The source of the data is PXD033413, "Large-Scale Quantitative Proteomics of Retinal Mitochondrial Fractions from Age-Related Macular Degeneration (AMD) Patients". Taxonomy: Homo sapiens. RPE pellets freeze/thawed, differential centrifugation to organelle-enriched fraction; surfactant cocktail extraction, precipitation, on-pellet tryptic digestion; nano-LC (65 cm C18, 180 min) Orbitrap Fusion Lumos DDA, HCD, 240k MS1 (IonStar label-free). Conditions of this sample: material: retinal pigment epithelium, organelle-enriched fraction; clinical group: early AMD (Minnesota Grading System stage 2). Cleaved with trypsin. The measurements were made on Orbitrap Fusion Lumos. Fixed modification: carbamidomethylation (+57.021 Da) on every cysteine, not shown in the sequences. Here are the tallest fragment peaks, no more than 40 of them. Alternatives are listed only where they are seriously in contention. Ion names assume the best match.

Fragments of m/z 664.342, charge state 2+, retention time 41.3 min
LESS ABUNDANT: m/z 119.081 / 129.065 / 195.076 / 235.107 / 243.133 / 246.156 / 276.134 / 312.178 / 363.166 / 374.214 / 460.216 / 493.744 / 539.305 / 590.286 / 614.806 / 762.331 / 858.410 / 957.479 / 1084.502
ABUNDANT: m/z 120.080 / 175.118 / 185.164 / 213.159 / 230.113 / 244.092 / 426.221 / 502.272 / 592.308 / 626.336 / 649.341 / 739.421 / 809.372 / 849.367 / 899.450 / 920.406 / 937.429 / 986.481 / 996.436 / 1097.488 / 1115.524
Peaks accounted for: 175.12 y1 +R, 312.18 y2 +H, 426.22 y4 +GG, 539.31 y5 +L, 626.34 y6 +S, 739.42 y7 +L, 899.45 y8 +C, 986.48 y9 +S, 493.74 y9++, 1115.52 y10 +E, 614.81 y11++ +L, 213.16 b2 +VL, 185.16 a2, 243.13 internal-LE
Putative IDs:
* VLESCLSLGGHR, probability 99%
Mods: only the fixed ones; Molecular formula: C55H94N18O18S; Intensity explained: 41%; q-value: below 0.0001; Organism: Homo sapiens; Residues the ladder does not order: none
Further peaks fit a co-eluting peptide: GADFQCFQQAR [z=2] - 129.07 b2, 244.09 b3, 246.16 y2, 374.21 y3, 502.27 y4, 649.34 y5, 809.37 y6, 937.43 y7, 1084.50 y8